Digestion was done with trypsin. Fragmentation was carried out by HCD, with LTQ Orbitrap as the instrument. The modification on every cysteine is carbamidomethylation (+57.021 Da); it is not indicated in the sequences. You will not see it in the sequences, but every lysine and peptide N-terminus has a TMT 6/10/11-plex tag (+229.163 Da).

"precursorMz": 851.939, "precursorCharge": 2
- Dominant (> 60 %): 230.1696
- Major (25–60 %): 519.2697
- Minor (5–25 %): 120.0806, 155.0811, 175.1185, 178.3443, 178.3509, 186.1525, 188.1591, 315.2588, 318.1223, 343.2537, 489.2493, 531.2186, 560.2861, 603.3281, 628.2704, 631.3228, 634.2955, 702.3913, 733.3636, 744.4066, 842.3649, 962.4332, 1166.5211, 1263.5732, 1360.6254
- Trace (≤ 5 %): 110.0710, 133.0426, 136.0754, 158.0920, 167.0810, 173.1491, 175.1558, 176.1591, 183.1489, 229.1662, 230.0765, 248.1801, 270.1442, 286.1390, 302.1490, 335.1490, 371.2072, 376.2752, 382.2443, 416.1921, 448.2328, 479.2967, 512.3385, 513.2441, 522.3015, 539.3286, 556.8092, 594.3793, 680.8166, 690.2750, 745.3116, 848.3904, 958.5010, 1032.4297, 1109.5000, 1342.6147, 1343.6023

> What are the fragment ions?
120.0806,imm. F
133.0426,imm. C(cam)
158.0920,y1-NH3
175.1185,y1
230.1696,whole tag
286.1390,internal-VDA
302.1490,internal-PGF
315.2588,a1
318.1223,y2-NH3
335.1490,y2
343.2537,b1
416.1921,internal-PGFN
448.2328,y3
513.2441,internal-PPGFN
519.2697,y4
531.2186,internal-PGFND
594.3793,b4
628.2704,internal-PPGFND
634.2955,y5
680.8166,y12^2+
733.3636,y6
848.3904,y7
962.4332,y8
1109.5000,y9
1166.5211,y10
1263.5732,y11
1342.6147,y12-H2O
1343.6023,y12-NH3
1360.6254,y12

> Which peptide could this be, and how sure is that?
LPPGFNDVDALCR
Probability correct: 99%

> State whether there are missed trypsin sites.
No site was missed.

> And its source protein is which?
Ribonucleoprotein PTB-binding 1 (RAVER1, Q8IY67, Homo sapiens), residues 228 to 240.